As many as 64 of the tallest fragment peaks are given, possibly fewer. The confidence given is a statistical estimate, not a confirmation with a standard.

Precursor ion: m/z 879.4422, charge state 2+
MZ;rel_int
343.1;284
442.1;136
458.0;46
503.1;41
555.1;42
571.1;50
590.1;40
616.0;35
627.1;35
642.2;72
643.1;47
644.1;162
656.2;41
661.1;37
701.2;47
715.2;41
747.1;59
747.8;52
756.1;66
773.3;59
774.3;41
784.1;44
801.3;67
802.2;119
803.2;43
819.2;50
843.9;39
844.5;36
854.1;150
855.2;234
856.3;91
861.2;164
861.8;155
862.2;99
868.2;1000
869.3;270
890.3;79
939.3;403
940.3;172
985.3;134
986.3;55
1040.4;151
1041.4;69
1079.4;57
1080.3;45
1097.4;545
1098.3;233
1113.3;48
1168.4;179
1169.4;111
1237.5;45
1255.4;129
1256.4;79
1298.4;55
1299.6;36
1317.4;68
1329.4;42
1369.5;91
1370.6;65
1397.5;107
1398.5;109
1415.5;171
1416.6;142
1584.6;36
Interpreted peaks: {"y3": 343.1, "y4": 442.1, "b5": 503.1, "y5": 571.1, "b6": 590.1, "y6": 642.2, "b7-NH3": 644.1, "b7": 661.1, "b8-NH3": 701.2, "b9-H2O": 801.3, "b9-NH3": 802.2, "b9-NH3 isotope": 803.2, "b9": 819.2, "y8": 868.2, "y8 isotope": 869.3, "b10": 890.3, "y9": 939.3, "y9 isotope": 940.3, "y10": 1040.4, "y10 isotope": 1041.4, "y11-H2O": 1079.4, "y11": 1097.4, "y12": 1168.4, "y13-H2O": 1237.5, "y13": 1255.4, "y13 isotope": 1256.4, "b14-H2O": 1298.4, "y14": 1369.5, "y14 isotope": 1370.6, "b15-H2O": 1397.5, "b15-NH3": 1398.5, "b15": 1415.5, "b15 isotope": 1416.6}
First choice: FVAANSAGTAPEAEVPAR
ID confidence: confident
Monoisotopic mass: 1756.8744 Da | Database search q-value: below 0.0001 | Neutral mass: 1756.870 Da

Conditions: The sample under study is from Rhizobium cf. leguminosarum. Experimental condition: material: whole cell lysate; treatment: sulfoquinovose. Digestion: trypsin. The instrument in this experiment was LTQ Orbitrap Elite; ions were fragmented by CID. MS2 resolution: low (0.5 m/z tolerance).